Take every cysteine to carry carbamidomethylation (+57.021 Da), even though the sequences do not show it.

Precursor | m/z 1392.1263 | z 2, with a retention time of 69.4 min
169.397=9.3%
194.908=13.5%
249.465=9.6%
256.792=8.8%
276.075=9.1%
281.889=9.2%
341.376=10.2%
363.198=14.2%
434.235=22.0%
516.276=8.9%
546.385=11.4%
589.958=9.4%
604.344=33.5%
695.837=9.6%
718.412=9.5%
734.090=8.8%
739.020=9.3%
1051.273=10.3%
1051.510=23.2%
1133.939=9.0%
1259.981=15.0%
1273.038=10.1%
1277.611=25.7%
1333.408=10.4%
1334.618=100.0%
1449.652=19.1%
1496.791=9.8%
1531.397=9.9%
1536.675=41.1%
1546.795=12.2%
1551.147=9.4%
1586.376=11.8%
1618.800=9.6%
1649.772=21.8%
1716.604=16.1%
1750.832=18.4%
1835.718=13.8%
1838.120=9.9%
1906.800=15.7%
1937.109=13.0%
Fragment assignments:
* 363.198 = y_3 +TSR
* 434.235 = y_4 +A
* 604.344 = y_6 +AV
* 1051.510 = y_10
* 1277.611 = y_12 +PE
* 1536.675 = y_15 +SN[+0.9840]G
* 1649.772 = y_16 +L
* 1750.832 = y_17 +T
* 1334.618 = b_15
* 1449.652 = b_16 +N[+0.9840]
* 516.276 = y_5-NH3
ID: GAGAASSTDSLDTLSN[+0.9840]GPEGCMVAVATSR
P(correct): 90%
Lower-ranked matches: none
Modified residues: deamidation on N16
Molecular formula: C110H183N33O47S2
Calculated mass: 2782.2386 Da
Mass error: -0.2 ppm
Share of listed intensity explained: 51%
Backbone bonds with an ion: 10 of 28
Protein: Neurofilament heavy polypeptide (NEFH, P12036)
Protein positions: 67-95
Protein's organism: Homo sapiens
Residues the ladder does not order: G1-D12, P18-E19, G20-V23, A24-V25, T27-R29

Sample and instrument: Sample origin: Homo sapiens. Experimental condition: clinical group: histologically normal; time: adult; material: frontal cortex; extract: basic reversed-phase peptide fractionation; method: basic reversed-phase fractionation, LTQ Orbitrap Elite; fraction: 02. The protease used was trypsin. Fragmentation was carried out by HCD.